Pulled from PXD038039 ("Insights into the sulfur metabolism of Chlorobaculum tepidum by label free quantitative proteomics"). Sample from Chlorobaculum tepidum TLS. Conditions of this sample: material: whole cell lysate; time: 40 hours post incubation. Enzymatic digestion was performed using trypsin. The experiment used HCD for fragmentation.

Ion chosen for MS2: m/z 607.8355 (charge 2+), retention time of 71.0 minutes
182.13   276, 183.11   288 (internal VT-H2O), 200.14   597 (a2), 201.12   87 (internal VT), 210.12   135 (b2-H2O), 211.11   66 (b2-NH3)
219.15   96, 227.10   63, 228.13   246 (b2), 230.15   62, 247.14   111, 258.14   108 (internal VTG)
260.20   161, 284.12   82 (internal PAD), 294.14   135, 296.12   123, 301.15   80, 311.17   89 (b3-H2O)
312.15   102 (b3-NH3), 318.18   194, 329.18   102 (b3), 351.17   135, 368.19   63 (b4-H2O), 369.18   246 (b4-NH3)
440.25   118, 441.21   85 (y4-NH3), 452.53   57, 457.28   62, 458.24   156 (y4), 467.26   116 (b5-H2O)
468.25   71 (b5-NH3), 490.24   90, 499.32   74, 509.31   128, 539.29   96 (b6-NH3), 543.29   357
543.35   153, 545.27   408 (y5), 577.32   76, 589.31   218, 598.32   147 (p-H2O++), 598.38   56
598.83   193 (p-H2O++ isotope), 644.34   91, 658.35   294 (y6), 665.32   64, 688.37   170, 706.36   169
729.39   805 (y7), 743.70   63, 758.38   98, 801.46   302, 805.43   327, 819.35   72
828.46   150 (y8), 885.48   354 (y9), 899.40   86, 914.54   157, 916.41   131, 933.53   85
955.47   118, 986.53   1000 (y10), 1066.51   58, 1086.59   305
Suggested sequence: QVTGVAISPADR picked at isotope +1 [90%]; alternatively [-17.0265]-QAVKVESTEIK [5%]
The evidence is split between these peptides.
Formula: C51H88N16O18
Matched intensity: 54%
Bonds covered: 7 of 11
Measured neutral mass: 1213.656 Da (M+1 peak)
Residues whose order the peaks leave open: Q1-V2, P9-R12
Looks chimeric with: KGDLLVVNNSR (2+), giving b3 301.15, y4 490.24, y5 589.31, y6 688.37, y7 801.46, y8 914.54, y10 1086.59